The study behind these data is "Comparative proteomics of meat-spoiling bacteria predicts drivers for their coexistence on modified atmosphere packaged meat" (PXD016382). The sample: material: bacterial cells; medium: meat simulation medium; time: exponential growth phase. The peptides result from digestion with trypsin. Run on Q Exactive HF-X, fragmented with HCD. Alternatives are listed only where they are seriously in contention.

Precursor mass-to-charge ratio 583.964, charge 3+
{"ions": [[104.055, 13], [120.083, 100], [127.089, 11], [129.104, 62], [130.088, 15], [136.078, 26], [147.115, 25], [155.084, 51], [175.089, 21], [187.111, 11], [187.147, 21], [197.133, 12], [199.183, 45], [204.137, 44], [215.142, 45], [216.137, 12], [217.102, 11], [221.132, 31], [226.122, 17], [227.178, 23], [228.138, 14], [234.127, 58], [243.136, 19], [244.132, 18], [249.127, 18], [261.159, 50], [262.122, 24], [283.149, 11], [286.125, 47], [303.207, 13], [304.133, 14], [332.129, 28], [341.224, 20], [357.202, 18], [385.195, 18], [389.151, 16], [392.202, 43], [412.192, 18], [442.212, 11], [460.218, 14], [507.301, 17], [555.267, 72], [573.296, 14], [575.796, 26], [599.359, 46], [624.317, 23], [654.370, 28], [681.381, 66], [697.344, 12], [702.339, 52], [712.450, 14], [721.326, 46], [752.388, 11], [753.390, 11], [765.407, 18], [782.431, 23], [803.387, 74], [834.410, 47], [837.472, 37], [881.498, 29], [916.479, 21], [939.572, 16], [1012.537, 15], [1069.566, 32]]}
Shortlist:
1. NFSKDEILTFYMNK, probability 0.99
Modified residues: none; Calculated mass: 1748.8444 Da; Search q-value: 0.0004
Peak identities: immonium F 120.083, y6+ 803.387, y4+ 555.267, y1-H2O+ 129.104, a2+ 234.127, y5+ 702.339, y2+ 261.159, b7+ 834.410, b6+ 721.326, y3+ 392.202, b3-NH3+ 332.129, immonium Y 136.078, y1+ 147.115, b2+ 262.122, y7+ 916.479, internal TFY 412.192, y2-NH3+ 244.132, y8-NH3+ 1012.537, y1-NH3+ 130.088, immonium M 104.055